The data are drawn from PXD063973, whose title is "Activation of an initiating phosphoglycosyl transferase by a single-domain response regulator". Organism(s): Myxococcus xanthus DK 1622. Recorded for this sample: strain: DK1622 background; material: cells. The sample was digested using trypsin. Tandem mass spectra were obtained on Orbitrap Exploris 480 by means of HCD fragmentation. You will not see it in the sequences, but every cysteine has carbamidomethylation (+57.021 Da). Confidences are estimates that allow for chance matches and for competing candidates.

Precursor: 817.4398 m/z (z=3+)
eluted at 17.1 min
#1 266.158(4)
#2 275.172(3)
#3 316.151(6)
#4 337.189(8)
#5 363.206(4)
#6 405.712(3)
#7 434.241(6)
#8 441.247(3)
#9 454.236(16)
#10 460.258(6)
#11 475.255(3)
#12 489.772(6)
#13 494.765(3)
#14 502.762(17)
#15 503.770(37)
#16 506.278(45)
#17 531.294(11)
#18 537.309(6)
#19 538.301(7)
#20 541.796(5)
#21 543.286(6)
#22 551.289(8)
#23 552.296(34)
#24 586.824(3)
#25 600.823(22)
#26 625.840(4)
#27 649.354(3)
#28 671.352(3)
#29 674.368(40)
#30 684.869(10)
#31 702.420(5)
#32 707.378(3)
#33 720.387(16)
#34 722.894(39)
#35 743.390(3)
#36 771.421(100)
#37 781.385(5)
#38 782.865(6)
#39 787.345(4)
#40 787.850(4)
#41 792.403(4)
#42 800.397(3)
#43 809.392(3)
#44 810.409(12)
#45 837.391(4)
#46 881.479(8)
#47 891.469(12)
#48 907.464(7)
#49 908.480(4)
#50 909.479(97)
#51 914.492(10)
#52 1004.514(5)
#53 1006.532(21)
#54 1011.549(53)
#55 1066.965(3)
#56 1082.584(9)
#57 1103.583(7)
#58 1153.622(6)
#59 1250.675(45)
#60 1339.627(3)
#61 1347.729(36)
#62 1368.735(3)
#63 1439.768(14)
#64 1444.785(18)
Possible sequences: {"KHASLTGDVPPPPAAPPDVKAEQK": "99%"}
Mods: none
Elemental formula: C109H176N30O34
Calculated mass: 2449.2965 Da
Explained intensity: 86%
Source protein: Uncharacterized protein (MXAN_2454, Q1D9J9)
Residues: 151-174
Species: Myxococcus xanthus
Residues whose order the peaks leave open: K1-H2, A3-L5, T6-D8, P17-D18, V19-K20, A21-E22, Q23-K24
Peak assignments:
266.16 b2
275.17 y2
337.19 internal PPAA
363.21 internal PPPA
405.71 b8^2
434.24 internal PPPAA
460.26 internal PPPPA
475.26 y4
494.77 b10-H2O^2
503.77 b10^2
506.28 y9^2
531.29 internal PPPPAA
537.31 b5
541.80 y10^2
543.29 b11-H2O^2
552.30 b11^2
600.82 b12^2
625.84 y12^2
649.35 b13^2
674.37 y13^2
684.87 b14^2
702.42 y6
720.39 b15^2
722.89 y14^2
771.42 y15^2
792.40 b8-H2O
810.41 b8
881.48 a9
891.47 b9-H2O
909.48 b9
914.49 y8
1006.53 b10
1011.55 y9
1082.58 y10
1103.58 b11
1153.62 y11
1250.68 y12
1347.73 y13
1368.74 b14
1439.77 b15
1444.79 y14